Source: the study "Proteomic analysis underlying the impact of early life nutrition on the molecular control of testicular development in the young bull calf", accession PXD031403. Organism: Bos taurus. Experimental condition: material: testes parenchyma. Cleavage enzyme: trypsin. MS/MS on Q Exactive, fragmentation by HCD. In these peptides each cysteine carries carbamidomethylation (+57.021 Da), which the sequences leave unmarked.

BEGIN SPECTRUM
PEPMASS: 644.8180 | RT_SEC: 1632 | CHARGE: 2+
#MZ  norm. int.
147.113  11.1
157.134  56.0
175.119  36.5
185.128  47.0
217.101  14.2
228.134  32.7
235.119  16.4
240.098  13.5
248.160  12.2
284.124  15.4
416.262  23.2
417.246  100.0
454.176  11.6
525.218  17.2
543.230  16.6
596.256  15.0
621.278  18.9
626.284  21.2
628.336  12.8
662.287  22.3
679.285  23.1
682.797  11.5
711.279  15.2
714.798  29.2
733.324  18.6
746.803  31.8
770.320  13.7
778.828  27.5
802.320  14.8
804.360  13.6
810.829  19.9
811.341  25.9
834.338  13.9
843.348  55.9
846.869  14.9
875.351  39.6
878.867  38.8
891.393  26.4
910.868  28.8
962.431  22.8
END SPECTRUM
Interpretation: LNVASAAGGGDGGSR
Match confidence: 99%
Competing matches: -
Theoretical neutral mass: 1287.6167 Da; Bonds covered: 7 of 14; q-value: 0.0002
Peak annotations:
175.119 y1
662.287 y8
733.324 y9
804.360 y10
891.393 y11
962.431 y12
228.134 b2